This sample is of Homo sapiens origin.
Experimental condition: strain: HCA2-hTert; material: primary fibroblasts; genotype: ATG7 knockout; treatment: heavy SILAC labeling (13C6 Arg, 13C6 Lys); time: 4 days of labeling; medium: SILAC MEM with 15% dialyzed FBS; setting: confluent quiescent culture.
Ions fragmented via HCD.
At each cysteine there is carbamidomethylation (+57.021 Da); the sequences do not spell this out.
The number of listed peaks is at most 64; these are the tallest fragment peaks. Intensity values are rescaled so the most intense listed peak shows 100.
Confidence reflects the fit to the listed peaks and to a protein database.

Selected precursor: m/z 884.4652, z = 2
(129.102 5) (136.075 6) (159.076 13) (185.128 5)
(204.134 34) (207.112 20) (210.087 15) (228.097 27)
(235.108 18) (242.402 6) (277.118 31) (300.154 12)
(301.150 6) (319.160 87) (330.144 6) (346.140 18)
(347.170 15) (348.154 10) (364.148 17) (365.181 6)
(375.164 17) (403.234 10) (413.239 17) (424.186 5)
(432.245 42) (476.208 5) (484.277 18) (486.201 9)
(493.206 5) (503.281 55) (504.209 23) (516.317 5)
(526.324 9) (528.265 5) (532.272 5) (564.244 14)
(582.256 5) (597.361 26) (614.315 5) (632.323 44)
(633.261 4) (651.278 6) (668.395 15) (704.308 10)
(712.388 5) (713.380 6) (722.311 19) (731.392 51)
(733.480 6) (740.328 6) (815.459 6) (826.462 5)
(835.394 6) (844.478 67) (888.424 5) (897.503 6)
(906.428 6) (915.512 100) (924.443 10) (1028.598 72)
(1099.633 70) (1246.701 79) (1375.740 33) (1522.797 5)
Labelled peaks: 204.134 (y2+ +GK); 319.160 (y3+ +N[+0.9840]); 432.245 (y4+ +L); 503.281 (y5+ +A); 632.323 (y6+ +E); 731.392 (y7+ +V); 844.478 (y8+ +I); 915.512 (y9+ +A); 1028.598 (y10+ +L); 1099.633 (y11+ +A); 1246.701 (y12+ +F); 1375.740 (y13+ +E); 159.076 (b2+ +GT); 740.328 (b7+); 924.443 (b9+ +LA); 129.102 (y1-H2O+); 301.150 (y3-H2O+); 614.315 (y6-H2O+); 713.380 (y7-H2O+); 826.462 (y8-H2O+); 897.503 (y9-H2O+); 228.097 (b3-H2O+); 375.164 (b4-H2O+); 504.209 (b5-H2O+); 651.278 (b6-H2O+); 722.311 (b7-H2O+); 835.394 (b8-H2O+); 906.428 (b9-H2O+); 185.128 (internal AL); 207.112 (internal SF-CO); 235.108 (internal SF); 277.118 (internal FE); 300.154 (internal VEA); 330.144 (internal EFA-H2O); 346.140 (internal SFE-H2O); 348.154 (internal EFA); 364.148 (internal SFE); 403.234 (internal FALA); 413.239 (internal AIVE); 424.186 (internal FEF)
Top candidate: GTSFEFALAIVEALN[+0.9840]GK, 0.90
Cleavages seen: 13 of 16; Protein: Parkinson disease protein 7 (PARK7, Q99497); Measured neutral mass: 1766.916 Da